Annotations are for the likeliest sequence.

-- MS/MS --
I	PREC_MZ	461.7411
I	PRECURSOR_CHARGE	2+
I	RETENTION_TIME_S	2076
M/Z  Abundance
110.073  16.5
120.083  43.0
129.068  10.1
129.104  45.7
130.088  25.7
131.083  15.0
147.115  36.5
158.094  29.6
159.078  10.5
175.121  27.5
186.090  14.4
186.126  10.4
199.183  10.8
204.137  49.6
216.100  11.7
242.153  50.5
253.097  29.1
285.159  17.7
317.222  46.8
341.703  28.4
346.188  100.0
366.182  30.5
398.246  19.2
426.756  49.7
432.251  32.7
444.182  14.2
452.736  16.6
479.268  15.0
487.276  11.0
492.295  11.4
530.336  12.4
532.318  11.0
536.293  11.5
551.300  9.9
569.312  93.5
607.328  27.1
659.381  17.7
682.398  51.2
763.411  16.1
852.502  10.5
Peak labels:
147.115  y1
204.137  y2
317.222  y3
532.318  y5
130.088  y1-NH3
216.100  a2
452.736  p-H2O²⁺
120.083  imm. F
Interpretation: QDFSQLGK - 99%
Calculated monoisotopic mass: 921.4556 Da
Cleavages seen: 4 of 7
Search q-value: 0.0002
Neutral mass: 921.468 Da

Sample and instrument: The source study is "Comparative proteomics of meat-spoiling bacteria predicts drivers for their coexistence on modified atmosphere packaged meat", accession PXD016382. Sample conditions: material: bacterial cells; medium: meat simulation medium; time: exponential growth phase. The protease used was trypsin. Data were collected with HCD fragmentation on Q Exactive HF-X.